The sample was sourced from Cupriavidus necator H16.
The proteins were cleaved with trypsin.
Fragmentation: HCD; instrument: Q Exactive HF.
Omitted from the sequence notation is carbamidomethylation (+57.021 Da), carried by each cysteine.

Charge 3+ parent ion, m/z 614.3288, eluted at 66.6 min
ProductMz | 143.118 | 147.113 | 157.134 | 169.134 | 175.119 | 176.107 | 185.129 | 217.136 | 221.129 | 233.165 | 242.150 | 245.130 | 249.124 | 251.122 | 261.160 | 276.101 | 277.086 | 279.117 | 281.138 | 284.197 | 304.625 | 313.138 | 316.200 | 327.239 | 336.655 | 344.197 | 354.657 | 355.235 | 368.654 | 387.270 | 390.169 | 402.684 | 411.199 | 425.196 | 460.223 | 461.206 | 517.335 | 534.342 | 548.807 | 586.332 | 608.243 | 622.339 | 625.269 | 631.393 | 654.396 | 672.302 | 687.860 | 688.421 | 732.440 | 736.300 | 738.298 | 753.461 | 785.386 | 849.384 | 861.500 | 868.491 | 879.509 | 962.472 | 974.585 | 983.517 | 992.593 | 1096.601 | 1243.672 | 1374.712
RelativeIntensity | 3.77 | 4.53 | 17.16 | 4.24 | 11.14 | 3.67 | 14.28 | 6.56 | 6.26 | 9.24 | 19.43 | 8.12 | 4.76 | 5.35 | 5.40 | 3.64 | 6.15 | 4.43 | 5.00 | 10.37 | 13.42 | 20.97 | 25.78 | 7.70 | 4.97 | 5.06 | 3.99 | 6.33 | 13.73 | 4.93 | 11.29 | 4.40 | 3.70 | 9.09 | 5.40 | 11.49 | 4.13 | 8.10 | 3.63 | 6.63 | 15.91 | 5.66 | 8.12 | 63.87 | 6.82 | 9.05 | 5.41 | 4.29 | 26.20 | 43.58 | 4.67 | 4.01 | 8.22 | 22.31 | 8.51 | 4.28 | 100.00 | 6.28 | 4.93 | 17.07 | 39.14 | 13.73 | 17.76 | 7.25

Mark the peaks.
175.119,y1 +R
387.270,y3 +VL
534.342,y4 +F
631.393,y5 +P
316.200,y5++
732.440,y6 +T
879.509,y7 +F
992.593,y8 +I
277.086,b2 +M(+15.99)E
390.169,b3 +L
461.206,b4 +A
608.243,b5 +M(+15.99)
736.300,b6 +Q
849.384,b7 +L
962.472,b8 +I
861.500,y7-H2O
974.585,y8-H2O
672.302,b6-CH4SO
785.386,b7-CH4SO
157.134,LA-CO internal
185.129,LA internal
217.136,PF-CO internal
221.129,FT-CO internal
233.165,IF-CO internal
242.150,QL internal
245.130,PF internal
249.124,FT internal
261.160,IF internal
276.101,M(+15.99)Q internal
344.197,PFV internal
355.235,QLI internal
460.223,LAM(+15.99)Q internal

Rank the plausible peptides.
M(+15.99)ELAM(+15.99)QLIFTPFVLR [99%]